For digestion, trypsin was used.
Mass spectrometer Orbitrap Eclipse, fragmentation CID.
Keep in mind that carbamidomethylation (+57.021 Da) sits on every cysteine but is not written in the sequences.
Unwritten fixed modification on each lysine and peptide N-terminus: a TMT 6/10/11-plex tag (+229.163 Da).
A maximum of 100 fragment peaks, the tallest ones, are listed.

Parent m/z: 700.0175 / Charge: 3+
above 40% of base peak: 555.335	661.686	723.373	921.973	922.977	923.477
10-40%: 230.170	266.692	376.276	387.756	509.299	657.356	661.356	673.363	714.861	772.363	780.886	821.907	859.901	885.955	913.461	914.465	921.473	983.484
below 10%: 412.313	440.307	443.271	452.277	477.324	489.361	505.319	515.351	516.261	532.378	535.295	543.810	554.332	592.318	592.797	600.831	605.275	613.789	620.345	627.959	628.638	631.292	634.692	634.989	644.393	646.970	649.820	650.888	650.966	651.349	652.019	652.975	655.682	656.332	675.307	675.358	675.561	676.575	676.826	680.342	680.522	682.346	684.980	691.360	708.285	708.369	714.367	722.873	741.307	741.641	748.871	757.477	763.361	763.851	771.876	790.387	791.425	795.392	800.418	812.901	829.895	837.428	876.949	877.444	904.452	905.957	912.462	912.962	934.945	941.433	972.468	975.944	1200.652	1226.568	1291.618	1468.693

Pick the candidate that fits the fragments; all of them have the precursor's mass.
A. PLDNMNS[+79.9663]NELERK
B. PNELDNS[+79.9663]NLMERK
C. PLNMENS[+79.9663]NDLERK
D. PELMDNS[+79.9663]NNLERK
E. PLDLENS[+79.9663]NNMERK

A, PLDNMNS[+79.9663]NELERK. For the b and y ions, the match counts are 13 for A, 4 for B, 5 for C, 5 for D and 6 for E.

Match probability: 99%
Interpreted peaks:
376.276 → y1
532.378 → y2
266.692 → y2^2+
387.756 → y4^2+
452.277 → y5^2+
509.299 → y6^2+
592.797 → y7^2+
649.820 → y8^2+
772.363 → y10^2+
440.307 → b2
555.335 → b3
800.418 → b5
914.465 → b6
515.351 → y2-NH3
644.393 → y3-NH3
757.477 → y4-NH3
443.271 → y5-H2O^2+
543.810 → y7-H3PO4^2+
1200.652 → y8-H3PO4
600.831 → y8-H3PO4^2+
723.373 → y10-H3PO4^2+
763.361 → y10-H2O^2+
763.851 → y10-NH3^2+
780.886 → y11-H3PO4^2+
837.428 → y12-H3PO4^2+
983.484 → b7-H3PO4
1226.568 → b9-H3PO4
1468.693 → b11-H3PO4
812.901 → b12-H3PO4^2+
412.313 → a2
230.170 → tag ion